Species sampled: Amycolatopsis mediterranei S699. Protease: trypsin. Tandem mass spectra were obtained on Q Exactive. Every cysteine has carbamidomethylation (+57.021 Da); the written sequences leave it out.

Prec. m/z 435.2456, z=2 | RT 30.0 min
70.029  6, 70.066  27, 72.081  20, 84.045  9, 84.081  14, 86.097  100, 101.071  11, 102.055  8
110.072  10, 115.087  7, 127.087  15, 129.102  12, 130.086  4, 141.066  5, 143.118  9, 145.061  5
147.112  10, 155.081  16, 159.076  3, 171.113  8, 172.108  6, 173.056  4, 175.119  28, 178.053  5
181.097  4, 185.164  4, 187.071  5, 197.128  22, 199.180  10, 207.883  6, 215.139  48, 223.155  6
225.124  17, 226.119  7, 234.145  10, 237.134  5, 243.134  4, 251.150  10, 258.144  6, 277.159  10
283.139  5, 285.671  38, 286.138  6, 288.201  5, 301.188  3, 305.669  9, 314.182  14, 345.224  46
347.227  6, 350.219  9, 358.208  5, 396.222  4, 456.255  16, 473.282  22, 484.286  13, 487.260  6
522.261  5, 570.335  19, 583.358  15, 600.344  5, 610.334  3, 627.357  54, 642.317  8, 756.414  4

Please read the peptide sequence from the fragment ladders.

In neutral form, the 2+ precursor at m/z 435.2456 has a mass of 868.477 Da.

y ladder, starting at 19.018 for water plus a proton, read from the C-terminus:
y1 175.119: +156.101 = R
y2 288.201: +113.082 = L/I
y3 345.224: +57.023 = G
y4 473.282: +128.058 = Q
y5 570.335: +97.053 = P
y6 627.357: +57.022 = G
Going from the last y ion to the whole peptide (MH+): 242.13 = maybe E + L/I, or K + N; order not shown

Sequence with mass gaps: <gap 242.13>GPQGLR. Any L could be I.

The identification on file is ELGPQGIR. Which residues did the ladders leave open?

242.13: EL, 242.127 by calculation
Total: 868.477 Da calculated, 868.477 Da from the precursor.

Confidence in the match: 99%
Annotation: 70.066 = immonium P; 84.045 = immonium E-H2O; 86.097 = immonium L/I; 101.071 = immonium Q; 102.055 = a1; 127.087 = internal GP-CO; 143.118 = internal LG-CO; 155.081 = internal GP; 171.113 = internal LG; 175.119 = y1; 215.139 = a2; 225.124 = b2-H2O; 226.119 = internal PQ; 243.134 = b2; 277.159 = y5-NH3²⁺; 283.139 = internal GPQ; 285.671 = y5²⁺; 288.201 = y2; 305.669 = y6-NH3²⁺; 314.182 = y6²⁺; 345.224 = y3; 396.222 = internal LGPQ; 456.255 = y4-NH3; 473.282 = y4; 570.335 = y5; 610.334 = y6-NH3; 627.357 = y6